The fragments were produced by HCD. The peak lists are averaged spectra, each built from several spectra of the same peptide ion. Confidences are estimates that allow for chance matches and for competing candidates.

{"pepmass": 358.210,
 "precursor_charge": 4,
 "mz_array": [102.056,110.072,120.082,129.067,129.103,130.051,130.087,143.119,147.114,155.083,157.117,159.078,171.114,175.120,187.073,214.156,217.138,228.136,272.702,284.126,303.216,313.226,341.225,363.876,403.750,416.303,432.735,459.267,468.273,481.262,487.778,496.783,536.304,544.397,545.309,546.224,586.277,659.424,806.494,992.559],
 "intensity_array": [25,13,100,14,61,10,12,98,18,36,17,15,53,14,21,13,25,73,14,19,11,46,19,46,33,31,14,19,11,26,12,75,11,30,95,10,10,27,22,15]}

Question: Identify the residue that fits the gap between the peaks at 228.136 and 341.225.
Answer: For a gap of 113.089, the match is leucine or isoleucine (L/I), with residue mass 113.084.

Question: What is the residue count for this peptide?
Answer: Its length is 13 residues.

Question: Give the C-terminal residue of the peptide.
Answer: Lysine (K).

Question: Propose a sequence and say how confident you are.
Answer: VAGIPGEFDKLRK
Conf.: very high, 99%

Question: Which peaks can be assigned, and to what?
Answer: 120.08: imm F, 143.12: a2, 545.31: y9^2, 496.78: y8^2, 228.14: b3, 129.10: y1-H2O, 171.11: b2, 313.23: a4, 363.88: y9^3, 155.08: internal PG, 403.75: y6^2, 416.30: y3, 544.40: y4, 659.42: y5, 102.06: imm E, 806.49: y6, 187.07: internal GE, 284.13: internal PGE, 341.23: b4, 459.27: y7-H2O^2, 147.11: y1, 992.56: y8, 159.08: internal GE-CO, 272.70: y4^2, 129.07: internal AG, 487.78: y8-H2O^2, 130.09: y1-NH3, 536.30: y9-H2O^2, 468.27: y7^2, 303.22: y2, 546.22: internal PGEFD

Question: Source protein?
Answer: Erythronate-4-phosphate dehydrogenase (pdxB, P05459), residues 329 to 341.

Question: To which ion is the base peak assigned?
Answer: m/z 120.082 is identified as imm F, representing the immonium ion of phenylalanine.

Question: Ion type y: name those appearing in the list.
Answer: y1, y2, y3, y4, y5, y6, y7, y8 and y9.